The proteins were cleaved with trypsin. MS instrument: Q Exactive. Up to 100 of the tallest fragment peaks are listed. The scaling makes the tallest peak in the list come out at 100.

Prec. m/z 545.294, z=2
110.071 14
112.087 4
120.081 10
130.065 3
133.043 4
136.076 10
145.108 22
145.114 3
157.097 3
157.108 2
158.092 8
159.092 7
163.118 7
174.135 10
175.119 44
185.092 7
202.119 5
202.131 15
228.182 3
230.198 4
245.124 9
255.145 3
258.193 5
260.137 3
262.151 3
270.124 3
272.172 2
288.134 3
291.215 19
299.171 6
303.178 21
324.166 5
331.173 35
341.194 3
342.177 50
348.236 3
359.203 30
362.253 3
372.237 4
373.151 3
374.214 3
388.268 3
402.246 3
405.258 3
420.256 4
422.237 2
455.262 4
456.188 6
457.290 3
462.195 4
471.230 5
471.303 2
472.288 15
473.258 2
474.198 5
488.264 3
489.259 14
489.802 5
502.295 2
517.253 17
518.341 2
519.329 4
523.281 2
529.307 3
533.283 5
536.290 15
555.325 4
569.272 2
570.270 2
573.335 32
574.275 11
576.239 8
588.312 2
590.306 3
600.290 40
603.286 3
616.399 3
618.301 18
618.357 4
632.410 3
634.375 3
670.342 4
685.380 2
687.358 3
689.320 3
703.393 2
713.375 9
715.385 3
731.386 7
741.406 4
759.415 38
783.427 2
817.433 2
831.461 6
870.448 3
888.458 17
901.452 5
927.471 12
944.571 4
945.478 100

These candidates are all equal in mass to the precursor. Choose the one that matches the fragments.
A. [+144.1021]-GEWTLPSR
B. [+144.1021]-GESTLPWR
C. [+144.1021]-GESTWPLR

Pick A, [+144.1021]-GEWTLPSR.

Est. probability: 99%
Interpreted peaks:
342.18	y3-NH3
175.12	y1
600.29	b4-H2O
759.42	y6
331.17	b2
573.34	y5
359.20	y3
145.11	whole tag
303.18	a2
618.30	b4
888.46	y7
517.25	b3
472.29	y4
536.29	p-H2O^2+
202.13	b1
489.26	a3
174.14	a1
245.12	y2-NH3
713.38	b5-H2O
158.09	y1-NH3
731.39	b5
159.09	imm W
185.09	int(PS)
455.26	y4-NH3
112.09	imm R-NH3
555.33	y5-H2O
741.41	y6-H2O
262.15	y2
341.19	y3-H2O
270.12	int(WT-H2O)
157.10	int(PS-CO)
260.14	int(WT-CO)
870.45	y7-H2O
590.31	a4
288.13	int(WT)
703.39	a5
157.11	y1-H2O